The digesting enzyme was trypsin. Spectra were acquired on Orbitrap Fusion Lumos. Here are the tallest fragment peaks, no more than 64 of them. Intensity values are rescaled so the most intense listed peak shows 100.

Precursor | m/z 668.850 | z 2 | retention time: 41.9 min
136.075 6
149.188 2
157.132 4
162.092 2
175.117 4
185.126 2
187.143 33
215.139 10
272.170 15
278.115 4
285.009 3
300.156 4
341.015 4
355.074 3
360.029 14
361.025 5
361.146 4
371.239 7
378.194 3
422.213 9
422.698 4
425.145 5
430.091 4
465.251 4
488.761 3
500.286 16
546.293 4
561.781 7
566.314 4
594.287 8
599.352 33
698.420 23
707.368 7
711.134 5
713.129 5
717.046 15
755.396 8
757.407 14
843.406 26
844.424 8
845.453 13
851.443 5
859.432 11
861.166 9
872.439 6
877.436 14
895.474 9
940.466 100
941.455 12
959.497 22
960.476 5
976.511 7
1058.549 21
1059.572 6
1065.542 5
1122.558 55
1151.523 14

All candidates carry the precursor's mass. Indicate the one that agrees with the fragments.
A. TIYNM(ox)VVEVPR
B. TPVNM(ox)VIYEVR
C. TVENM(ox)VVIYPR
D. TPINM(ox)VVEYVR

Option A. Matched fragment ions of the b and y series: 12 for A, 1 for B, 3 for C and 1 for D.

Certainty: very high, 99%
Peak annotations:
ion	m/z
y_1	175.12
y_2	272.17
y_3	371.24
y_4	500.29
y_5	599.35
y_6	698.42
y_7	845.45
y_8	959.50
y_9	1122.56
y_9^2+	561.78
b_2	215.14
b_9	1065.54
a_2	187.14
immonium Y	136.08
Another precursor seems to contribute: DLHVEISTVAPPAEAYHR (3+, m/z 669.01): b_5 594.29, b_6 707.37, y_7 843.41, y_8 940.47